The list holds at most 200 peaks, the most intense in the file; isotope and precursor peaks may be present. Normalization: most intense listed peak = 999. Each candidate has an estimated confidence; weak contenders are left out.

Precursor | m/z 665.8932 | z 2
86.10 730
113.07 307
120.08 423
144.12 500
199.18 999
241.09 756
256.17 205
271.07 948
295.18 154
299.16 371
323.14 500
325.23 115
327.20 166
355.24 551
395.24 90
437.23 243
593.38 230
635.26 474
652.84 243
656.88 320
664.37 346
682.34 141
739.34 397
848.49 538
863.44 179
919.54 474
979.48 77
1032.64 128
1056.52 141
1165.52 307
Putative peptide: QGLIAALAAIAYR [90%]
Bonds covered: 3 of 12 | Neutral mass: 1329.772 Da
Fragment matches:
848.49	y8
919.54	y9 +A
1032.64	y10 +I
299.16	b3 +QGL
593.38	y12-NH3²⁺
395.24	b4-NH3
656.88	p-H2O²⁺
256.17	internal-IAA
327.20	internal-AALA
86.10	imm(L/I)

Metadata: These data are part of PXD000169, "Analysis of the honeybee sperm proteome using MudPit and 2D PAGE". Taxon: Apis mellifera. Experimental condition: material: sperm; time: adult male, 2-3 weeks after emergence; method: MudPIT, strong cation exchange then C18, Agilent QTOF. Digestion of the proteins employed trypsin.